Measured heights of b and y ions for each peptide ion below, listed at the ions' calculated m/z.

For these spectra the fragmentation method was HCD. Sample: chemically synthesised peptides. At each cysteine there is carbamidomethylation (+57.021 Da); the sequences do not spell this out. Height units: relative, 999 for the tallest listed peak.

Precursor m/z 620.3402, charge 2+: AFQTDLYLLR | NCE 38
175.119 509 y1
219.113 260 b2
288.203 230 y2
347.171 60 b3
401.287 360 y3
564.350 589 y4
677.434 939 y5
792.461 549 y6
893.509 999 y7
1021.568 549 y8

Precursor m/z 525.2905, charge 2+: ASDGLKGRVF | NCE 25
159.076 80 b2
166.086 70 y1
265.155 40 y2
274.103 40 b3
303.690 30 y5^2
331.125 150 b4
360.232 20 y6^2
388.742 999 y7^2
393.217 170 b8^2
421.256 20 y3
442.751 380 b9^2
444.209 180 b5
446.256 579 y8^2
478.277 519 y4
489.772 470 y9^2
572.304 20 b6
606.372 480 y5
719.456 60 y6
776.478 90 y7
785.426 20 b8
891.505 60 y8

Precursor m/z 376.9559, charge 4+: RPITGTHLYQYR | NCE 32
175.119 290 y1
254.161 999 b2
338.182 200 y2
367.245 529 b3
382.214 30 b7^2
440.227 360 y6^2
466.241 200 y3
490.751 50 y7^2
519.262 110 y8^2
569.786 120 y9^2
626.362 20 b6
629.304 759 y4
742.388 709 y5
879.447 120 y6
980.495 20 y7

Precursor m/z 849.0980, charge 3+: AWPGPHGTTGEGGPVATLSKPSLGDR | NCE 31
175.119 180 y1
258.124 160 b2
386.719 120 y7^2
537.301 160 y10^2
603.270 60 b13^2
644.336 999 y6
651.797 60 b14^2
670.880 160 y13^2
701.331 60 b15^2
736.849 40 b16^2
772.431 180 y7
792.423 40 y16^2
859.463 739 y8
871.458 40 y18^2
921.981 40 y19^2
950.492 180 y20^2
972.547 320 y9
1019.022 60 y21^2
1073.595 420 y10
1096.059 100 y23^2
1144.585 699 y24^2
1205.533 240 b13

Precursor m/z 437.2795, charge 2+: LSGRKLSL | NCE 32
132.102 100 y1
201.123 120 b2
219.134 230 y2
328.216 120 b6^2
337.221 40 y6^2
371.732 170 b7^2
380.737 649 y7^2
460.313 20 y4
542.341 250 b5
655.425 170 b6
673.436 310 y6
742.457 150 b7
760.468 999 y7

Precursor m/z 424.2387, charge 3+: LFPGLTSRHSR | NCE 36
175.119 240 y1
261.160 60 b2
262.151 60 y2
321.675 10 y5^2
372.199 90 y6^2
399.210 150 y3
428.741 110 y7^2
457.252 699 y8^2
505.778 999 y9^2
579.312 40 y10^2
743.391 10 y6

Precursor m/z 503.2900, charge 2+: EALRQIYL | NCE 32
132.102 350 y1
201.087 60 b2
295.165 440 y2
299.669 50 b5^2
356.211 20 b6^2
470.272 130 b4
598.331 569 b5
692.409 130 y5
711.415 999 b6
805.493 180 y6
874.478 320 b7
876.530 30 y7

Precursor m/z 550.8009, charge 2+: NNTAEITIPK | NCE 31
147.113 110 y1
229.093 380 b2
244.166 999 y2
330.141 110 b3
357.250 70 y3
458.297 150 y4
530.221 30 b5
571.381 130 y5
700.424 300 y6
771.461 320 y7
872.509 250 y8